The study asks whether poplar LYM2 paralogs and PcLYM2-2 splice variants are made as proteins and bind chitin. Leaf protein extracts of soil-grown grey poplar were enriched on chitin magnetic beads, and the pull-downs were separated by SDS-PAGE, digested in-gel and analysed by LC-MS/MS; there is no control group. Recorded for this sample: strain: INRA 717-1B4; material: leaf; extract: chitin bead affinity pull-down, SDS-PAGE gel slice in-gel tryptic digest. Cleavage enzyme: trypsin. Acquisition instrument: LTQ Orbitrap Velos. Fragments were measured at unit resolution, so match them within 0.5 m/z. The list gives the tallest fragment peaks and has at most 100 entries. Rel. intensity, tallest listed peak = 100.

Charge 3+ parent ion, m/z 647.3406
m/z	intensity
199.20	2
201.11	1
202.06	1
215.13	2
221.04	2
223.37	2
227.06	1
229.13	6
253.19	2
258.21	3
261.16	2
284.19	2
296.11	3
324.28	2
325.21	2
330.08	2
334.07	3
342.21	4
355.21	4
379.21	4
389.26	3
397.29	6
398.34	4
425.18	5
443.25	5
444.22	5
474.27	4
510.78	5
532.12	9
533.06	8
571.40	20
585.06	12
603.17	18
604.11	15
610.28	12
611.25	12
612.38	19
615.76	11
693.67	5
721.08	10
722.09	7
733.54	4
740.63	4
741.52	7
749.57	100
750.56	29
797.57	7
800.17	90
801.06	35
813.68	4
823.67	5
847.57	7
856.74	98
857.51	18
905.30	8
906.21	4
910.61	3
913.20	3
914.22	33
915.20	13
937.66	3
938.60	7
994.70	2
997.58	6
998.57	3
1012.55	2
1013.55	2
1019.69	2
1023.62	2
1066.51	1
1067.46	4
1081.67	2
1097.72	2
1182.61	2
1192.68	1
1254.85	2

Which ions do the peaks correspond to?
b2 at 229.13 | y2-NH3 at 258.21 | b3 at 342.21 | b4-H2O at 425.18 | b4 at 443.25 | y16+++ at 571.40 | b12++ at 615.76 | y13++ at 721.08 | y14++ at 749.57 | y7 at 797.57 | y15++ at 800.17 | y16++ at 856.74 | y8 at 910.61 | y17++ at 914.22 | y9 at 997.58 | y9 M+1 at 998.57 | b10-H2O at 1012.55

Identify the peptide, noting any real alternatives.
IDLTGENTVSLSANHLQK (almost certain, 99%)

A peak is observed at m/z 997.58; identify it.
That's y9 at m/z 997.58, in other words the last 9 residues (SLSANHLQK), charge 1+.